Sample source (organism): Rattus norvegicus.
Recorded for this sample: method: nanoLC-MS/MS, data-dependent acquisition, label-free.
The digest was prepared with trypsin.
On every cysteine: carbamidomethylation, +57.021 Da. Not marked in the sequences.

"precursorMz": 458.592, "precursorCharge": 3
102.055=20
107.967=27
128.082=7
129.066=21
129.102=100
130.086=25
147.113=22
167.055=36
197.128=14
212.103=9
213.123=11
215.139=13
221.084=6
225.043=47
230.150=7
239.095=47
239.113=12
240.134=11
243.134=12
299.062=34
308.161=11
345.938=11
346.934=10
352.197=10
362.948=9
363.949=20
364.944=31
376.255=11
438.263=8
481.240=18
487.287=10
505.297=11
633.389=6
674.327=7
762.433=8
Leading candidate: QQLELEKETKK (firm)
Modified residues: none | Molecular formula: C59H104N16O21 | Monoisotopic mass: 1372.7562 Da | Intensity explained: 39% | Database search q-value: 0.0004 | From protein: Alpha-1-acid glycoprotein (Orm1, P02764) | Protein positions: 189-199 | Species: Rattus norvegicus | Neutral mass: 1372.754 Da | Residues whose order the peaks leave open: Q1-E4, T9-K10
Matched peaks: 147.113 (y1) | 376.255 (y3) | 505.297 (y4) | 633.389 (y5) | 762.433 (y6) | 438.263 (y7^2) | 129.102 (y1-18) | 130.086 (y1-17) | 487.287 (y4-18) | 239.113 (b2-18) | 352.197 (b3-18) | 481.240 (b4-18) | 102.055 (imm E)